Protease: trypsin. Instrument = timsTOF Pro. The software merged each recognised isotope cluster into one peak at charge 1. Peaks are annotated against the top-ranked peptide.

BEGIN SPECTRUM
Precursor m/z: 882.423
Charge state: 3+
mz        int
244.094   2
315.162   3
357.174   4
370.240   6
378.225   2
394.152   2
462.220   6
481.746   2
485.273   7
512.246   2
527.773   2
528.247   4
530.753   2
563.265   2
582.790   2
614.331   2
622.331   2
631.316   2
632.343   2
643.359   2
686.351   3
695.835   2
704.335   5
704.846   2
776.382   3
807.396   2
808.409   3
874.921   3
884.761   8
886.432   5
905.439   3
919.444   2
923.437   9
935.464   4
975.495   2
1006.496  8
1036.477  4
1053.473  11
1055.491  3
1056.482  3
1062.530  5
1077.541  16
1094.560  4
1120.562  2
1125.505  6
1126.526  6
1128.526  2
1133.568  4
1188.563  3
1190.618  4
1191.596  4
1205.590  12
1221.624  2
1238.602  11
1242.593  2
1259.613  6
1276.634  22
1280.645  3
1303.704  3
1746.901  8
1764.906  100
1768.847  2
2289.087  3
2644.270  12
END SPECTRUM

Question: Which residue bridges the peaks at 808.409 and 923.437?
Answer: Gap: 115.028 | Match: aspartate (D) | Residue mass: 115.027

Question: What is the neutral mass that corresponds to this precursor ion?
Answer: A neutral mass of 2644.247 Da follows from (m/z − 1.00728) × 3.

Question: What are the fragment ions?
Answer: y7 at 808.41; y8 at 923.44; y8^2+ at 462.22; y10 at 1125.51; y10^2+ at 563.27; y11 at 1238.60; y21 at 2289.09; b2 at 244.09; b3 at 357.17; b7 at 807.40; b8 at 935.46; b9 at 1006.50; b10 at 1077.54; b11 at 1205.59; b12 at 1276.63; b13^2+ at 704.34; b17^2+ at 919.44; y8-H2O at 905.44; y9-H2O at 1036.48; b10-NH3^2+ at 530.75; b11-NH3 at 1188.56; b12-NH3 at 1259.61; b13-NH3^2+ at 695.84

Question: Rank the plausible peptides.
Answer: DQLEAHIQAAQAMLAMDTDETSKK
Probability: 99%